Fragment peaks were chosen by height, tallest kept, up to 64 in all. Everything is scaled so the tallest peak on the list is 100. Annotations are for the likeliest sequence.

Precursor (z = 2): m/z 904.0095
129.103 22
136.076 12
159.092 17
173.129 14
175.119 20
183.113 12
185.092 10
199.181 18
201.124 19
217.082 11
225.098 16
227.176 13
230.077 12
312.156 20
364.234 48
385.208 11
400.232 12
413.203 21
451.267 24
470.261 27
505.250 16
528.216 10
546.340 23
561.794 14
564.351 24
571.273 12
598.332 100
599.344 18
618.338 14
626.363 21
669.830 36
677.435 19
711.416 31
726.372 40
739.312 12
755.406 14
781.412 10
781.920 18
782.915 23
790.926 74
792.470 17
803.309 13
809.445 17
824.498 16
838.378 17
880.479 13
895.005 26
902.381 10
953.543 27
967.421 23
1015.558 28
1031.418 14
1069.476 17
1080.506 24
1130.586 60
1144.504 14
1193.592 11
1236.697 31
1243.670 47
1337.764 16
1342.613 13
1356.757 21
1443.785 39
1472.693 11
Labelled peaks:
mz,ion
470.261,y4
626.363,y5
755.406,y6
1015.558,y8
1130.586,y9
1243.670,y10
1356.757,y11
1443.785,y12
790.926,y13 2+
227.176,b2
364.234,b3
451.267,b4
564.351,b5
677.435,b6
792.470,b7
1337.764,b11
129.103,y1-H2O
781.920,y13-H2O 2+
546.340,b5-H2O
199.181,a2
895.005,prec-H2O 2+
173.129,SL-CO internal
183.113,SL-H2O internal
201.124,SL internal
225.098,HS internal
Candidate: LLHSLIDLFERPPEK (prob. 0.99)
Modifications: none | Elemental formula: C84H135N21O23 | Monoisotopic mass: 1806.0040 Da | Error: +0.3 ppm | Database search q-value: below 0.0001 | Stretches of unproven order: L8-F9, P12-K15

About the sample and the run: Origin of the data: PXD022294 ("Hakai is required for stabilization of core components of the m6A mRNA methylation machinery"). Species: Drosophila melanogaster. Conditions of this sample: strain: S2R+; material: cells; genotype: control knockdown (lacZ dsRNA). Protein cleavage by trypsin. The measurements used Q Exactive Plus as the mass spectrometer and HCD for fragmentation.